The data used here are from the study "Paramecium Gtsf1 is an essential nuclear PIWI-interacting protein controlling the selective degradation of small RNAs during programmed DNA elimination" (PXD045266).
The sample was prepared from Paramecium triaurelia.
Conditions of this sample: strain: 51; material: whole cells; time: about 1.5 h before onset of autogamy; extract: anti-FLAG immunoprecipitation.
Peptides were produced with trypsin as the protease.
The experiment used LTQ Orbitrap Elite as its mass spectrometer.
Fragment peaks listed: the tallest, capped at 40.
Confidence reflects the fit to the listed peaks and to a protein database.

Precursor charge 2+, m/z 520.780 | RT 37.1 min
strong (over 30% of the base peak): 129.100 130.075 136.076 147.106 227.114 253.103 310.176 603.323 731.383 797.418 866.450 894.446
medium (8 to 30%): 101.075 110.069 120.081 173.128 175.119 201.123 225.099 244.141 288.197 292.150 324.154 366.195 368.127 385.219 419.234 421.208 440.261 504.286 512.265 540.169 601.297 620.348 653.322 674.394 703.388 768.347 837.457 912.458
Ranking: {"SRPVYQYK": 0.98}
PTMs: none
Formula: C48H73N13O13
Share of listed intensity explained: 57%
Bond coverage: 5 of 7
Stretches of unproven order: S1-R2, P3-V4
Peak annotations:
310.176 → y2
601.297 → y4
797.418 → y6
244.141 → b2
440.261 → b4
603.323 → b5
731.383 → b6
366.195 → b6^2
894.446 → b7
129.100 → y1-H2O
421.208 → y3-NH3
227.114 → b2-NH3
703.388 → a6
866.450 → a7
512.265 → precursor-NH3^2
136.076 → immonium Y